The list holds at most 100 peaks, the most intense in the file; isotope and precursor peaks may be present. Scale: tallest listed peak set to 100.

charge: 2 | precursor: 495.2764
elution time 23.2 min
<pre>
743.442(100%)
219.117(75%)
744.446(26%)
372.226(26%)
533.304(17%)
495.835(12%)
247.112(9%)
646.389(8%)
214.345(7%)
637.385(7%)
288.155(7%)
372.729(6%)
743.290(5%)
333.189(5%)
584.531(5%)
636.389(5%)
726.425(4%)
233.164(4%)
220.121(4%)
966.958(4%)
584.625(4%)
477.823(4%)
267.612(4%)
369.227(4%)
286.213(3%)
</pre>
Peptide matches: {"M[+15.9949]VPIK[+72.0211]GTR": "90%"}
PTMs: oxidation on M1 and lactylation on K5; Backbone bonds with an ion: 4 of 7; Protein's organism: Homo sapiens; Measured neutral mass: 988.538 Da
Peak identities: {"743.442": "y_6", "219.117": "a_2", "744.446": "y_6 isotope", "372.226": "y_6++", "533.304": "y_4", "247.112": "b_2", "646.389": "y_5", "372.729": "y_6++ isotope", "333.189": "y_3", "220.121": "a_2 isotope"}

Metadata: The biological material was derived from Homo sapiens. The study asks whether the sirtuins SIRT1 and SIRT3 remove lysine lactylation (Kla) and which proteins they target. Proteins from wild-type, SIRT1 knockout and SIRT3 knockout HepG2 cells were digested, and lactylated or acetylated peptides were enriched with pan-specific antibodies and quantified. Proteins were proteolysed with trypsin. Tandem mass spectra were obtained on Q Exactive HF by means of HCD fragmentation.